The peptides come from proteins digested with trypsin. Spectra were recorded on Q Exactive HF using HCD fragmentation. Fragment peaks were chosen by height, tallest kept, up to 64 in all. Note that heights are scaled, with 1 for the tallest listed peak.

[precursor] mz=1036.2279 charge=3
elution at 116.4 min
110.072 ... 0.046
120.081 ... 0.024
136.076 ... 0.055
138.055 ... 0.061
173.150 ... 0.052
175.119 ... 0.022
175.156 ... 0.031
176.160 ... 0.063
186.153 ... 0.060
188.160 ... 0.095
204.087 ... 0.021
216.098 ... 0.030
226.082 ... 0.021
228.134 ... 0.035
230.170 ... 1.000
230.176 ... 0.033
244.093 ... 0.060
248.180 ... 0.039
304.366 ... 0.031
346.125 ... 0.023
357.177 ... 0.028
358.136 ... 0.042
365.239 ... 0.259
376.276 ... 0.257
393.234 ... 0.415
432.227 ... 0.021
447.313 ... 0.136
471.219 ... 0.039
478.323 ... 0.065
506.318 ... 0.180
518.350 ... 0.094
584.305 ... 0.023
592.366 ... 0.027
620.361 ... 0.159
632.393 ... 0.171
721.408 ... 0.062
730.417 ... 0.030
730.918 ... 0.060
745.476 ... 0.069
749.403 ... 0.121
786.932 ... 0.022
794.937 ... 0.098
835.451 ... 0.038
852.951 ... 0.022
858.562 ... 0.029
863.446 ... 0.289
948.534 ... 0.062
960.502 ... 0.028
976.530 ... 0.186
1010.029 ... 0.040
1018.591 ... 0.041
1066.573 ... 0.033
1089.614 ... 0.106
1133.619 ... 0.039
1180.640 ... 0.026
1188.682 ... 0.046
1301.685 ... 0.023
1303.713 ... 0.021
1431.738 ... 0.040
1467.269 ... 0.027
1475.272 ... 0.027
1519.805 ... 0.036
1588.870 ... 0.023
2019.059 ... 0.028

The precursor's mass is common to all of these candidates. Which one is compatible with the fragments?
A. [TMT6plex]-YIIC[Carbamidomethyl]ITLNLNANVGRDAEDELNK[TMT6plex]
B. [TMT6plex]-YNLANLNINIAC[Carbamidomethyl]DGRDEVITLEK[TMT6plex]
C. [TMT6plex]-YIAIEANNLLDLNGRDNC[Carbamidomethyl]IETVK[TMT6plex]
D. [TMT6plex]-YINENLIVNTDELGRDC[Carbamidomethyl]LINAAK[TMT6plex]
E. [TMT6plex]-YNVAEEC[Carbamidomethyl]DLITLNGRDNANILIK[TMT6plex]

D; [TMT6plex]-YINENLIVNTDELGRDC[Carbamidomethyl]LINAAK[TMT6plex]. The number of matched b and y ions is 4 for A, 4 for B, 3 for C, 19 for D and 2 for E.

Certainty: 99%
Ions assigned: 136.076 is immonium Y, 216.098 is int. NT, 226.082 is int. NE-H2O, 228.134 is int. IN, 230.170 is cleaved tag, 244.093 is int. NE, 346.125 is int. TDE, 357.177 is int. INE, 358.136 is int. NEN, 365.239 is a1, 376.276 is y1, 393.234 is b1, 447.313 is y2, 471.219 is int. INEN, 478.323 is a2, 506.318 is b2, 518.350 is y3, 592.366 is a3, 620.361 is b3, 632.393 is y4, 721.408 is y11-H2O 2+, 730.417 is y11 2+, 745.476 is y5, 749.403 is b4, 794.937 is y12 2+, 835.451 is a5, 858.562 is y6, 863.446 is b5, 948.534 is a6, 976.530 is b6, 1018.591 is y7, 1089.614 is b7, 1133.619 is y8, 1188.682 is b8, 1588.870 is y12